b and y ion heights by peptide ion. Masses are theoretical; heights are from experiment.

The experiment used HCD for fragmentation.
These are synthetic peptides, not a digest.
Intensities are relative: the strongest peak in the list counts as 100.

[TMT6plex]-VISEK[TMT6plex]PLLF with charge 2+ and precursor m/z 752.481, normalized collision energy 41
166.086:2% (y1)
279.170:7% (y2)
329.239:100% (b1)
442.323:53% (b2)
488.307:3% (y6++)
489.307:7% (y4)
508.331:50% (b5++)
529.355:37% (b3)
556.858:17% (b6++)
613.400:32% (b7++)
658.397:60% (b4)
669.942:8% (b8++)
846.565:15% (y5)
975.608:3% (y6)
1015.655:3% (b5)
1062.640:8% (y7)
1175.724:10% (y8)

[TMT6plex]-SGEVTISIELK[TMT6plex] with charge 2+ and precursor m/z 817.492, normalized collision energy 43
317.202:31% (b1)
374.224:14% (b2)
376.276:82% (y1)
489.360:43% (y2)
503.266:100% (b3)
602.335:51% (b4)
618.402:27% (y3)
703.382:68% (b5)
731.486:10% (y4)
816.466:29% (b6)
818.518:21% (y5)
903.498:36% (b7)
1016.583:12% (b8)
1032.650:10% (y7)
1145.625:9% (b9)

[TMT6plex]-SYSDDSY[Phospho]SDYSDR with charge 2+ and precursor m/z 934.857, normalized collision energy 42
175.119:100% (y1)
290.146:13% (y2)
317.202:39% (b1)
377.178:15% (y3)
480.266:15% (b2)
540.241:77% (y4)
567.298:20% (b3)
682.325:24% (b4)
797.352:40% (b5)
884.383:17% (b6)
1072.362:20% (y8)
1329.472:9% (b9)
1389.448:9% (y11)

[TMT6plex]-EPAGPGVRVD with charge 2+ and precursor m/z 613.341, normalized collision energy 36
233.113:5% (y2)
359.213:99% (b1)
434.238:7% (y9++)
456.266:5% (b2)
488.283:5% (y4)
497.288:74% (b8++)
527.303:11% (b3)
546.822:19% (b9++)
584.324:26% (b4)
642.357:7% (y6)
699.378:12% (y7)
738.398:18% (b6)
770.416:7% (y8)
837.467:8% (b7)
867.468:100% (y9)

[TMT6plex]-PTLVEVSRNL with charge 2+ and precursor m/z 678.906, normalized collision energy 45
132.102:5% (y1)
246.145:6% (y2)
402.246:10% (y3)
428.271:50% (b2)
489.278:11% (y4)
541.355:95% (b3)
556.337:7% (b8++)
588.346:28% (y5)
640.423:73% (b4)
717.389:8% (y6)
769.466:100% (b5)
816.457:16% (y7)
868.534:19% (b6)
929.541:9% (y8)
955.566:12% (b7)

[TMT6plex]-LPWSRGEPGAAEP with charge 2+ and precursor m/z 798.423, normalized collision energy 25
116.071:6% (y1)
245.113:2% (y2)
343.254:59% (b1)
528.295:9% (b7++)
541.262:12% (y6)
576.822:2% (b8++)
605.333:2% (b9++)
640.851:4% (b10++)
676.370:11% (b11++)
740.891:100% (b12++)
1055.583:8% (b7)
1156.538:2% (y11)
1253.591:31% (y12)
1351.732:3% (b11)

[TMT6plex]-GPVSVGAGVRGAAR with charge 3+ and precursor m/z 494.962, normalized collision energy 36
175.119:68% (y1)
246.156:3% (y2)
265.662:3% (y5++)
287.192:33% (b1)
315.196:3% (y6++)
317.193:4% (y3)
343.706:4% (y7++)
374.215:36% (y4)
379.225:3% (y8++)
384.244:4% (b2)
407.736:6% (y9++)
457.270:8% (y10++)
483.313:39% (b3)
500.786:13% (y11++)
530.316:4% (y5)
550.320:6% (y12++)
555.335:12% (b10++)
570.345:100% (b4)
583.846:2% (b11++)
598.847:50% (y13++)
619.364:18% (b12++)
654.883:60% (b13++)
686.406:2% (y7)
726.435:34% (b6)
757.443:3% (y8)
814.464:7% (y9)
854.493:18% (b8)
913.533:5% (y10)
953.562:4% (b9)
1000.565:6% (y11)

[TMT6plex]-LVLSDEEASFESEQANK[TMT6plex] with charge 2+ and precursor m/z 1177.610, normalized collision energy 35
343.254:100% (b1)
376.276:50% (y1)
442.323:87% (b2)
490.319:39% (y2)
555.407:42% (b3)
561.356:29% (y3)
642.439:14% (b4)
689.414:22% (y4)
757.466:45% (b5)
818.457:9% (y5)
886.508:17% (b6)
905.489:30% (y6)
1015.551:28% (b7)
1034.532:11% (y7)
1086.588:16% (b8)
1173.620:10% (b9)
1181.600:9% (y8)
1268.632:15% (y9)
1339.669:11% (y10)
1449.731:7% (b11)
1536.763:3% (b12)
1597.754:4% (y12)
1665.806:3% (b13)
1799.813:4% (y14)

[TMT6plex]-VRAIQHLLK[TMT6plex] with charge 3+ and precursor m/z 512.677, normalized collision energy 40
243.174:9% (b2++)
278.692:3% (b3++)
329.239:7% (b1)
335.234:9% (b4++)
370.255:7% (y4++)
376.276:100% (y1)
399.263:26% (b5++)
467.793:59% (b6++)
485.340:4% (b2)
489.360:100% (y2)
524.335:21% (b7++)
556.377:3% (b3)
580.877:5% (b8++)
602.444:45% (y3)
604.395:3% (y8++)
669.461:9% (b4)
739.503:13% (y4)
797.519:36% (b5)
867.561:21% (y5)
934.578:12% (b6)
1047.662:7% (b7)

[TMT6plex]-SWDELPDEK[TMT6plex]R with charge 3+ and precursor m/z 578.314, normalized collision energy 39
175.119:37% (y1)
266.692:62% (y2++)
317.202:20% (b1)
331.213:100% (y3++)
388.727:4% (y4++)
437.253:25% (y5++)
493.795:49% (y6++)
503.282:9% (b2)
532.377:5% (y2)
558.317:42% (y7++)
615.830:5% (y8++)
618.308:62% (b3)
661.419:6% (y3)
708.870:8% (y9++)
747.351:47% (b4)
776.446:2% (y4)
779.911:9% (b9++)
860.435:13% (b5)
873.499:11% (y5)
957.488:1% (b6)
986.583:2% (y6)
1072.515:8% (b7)
1201.557:2% (b8)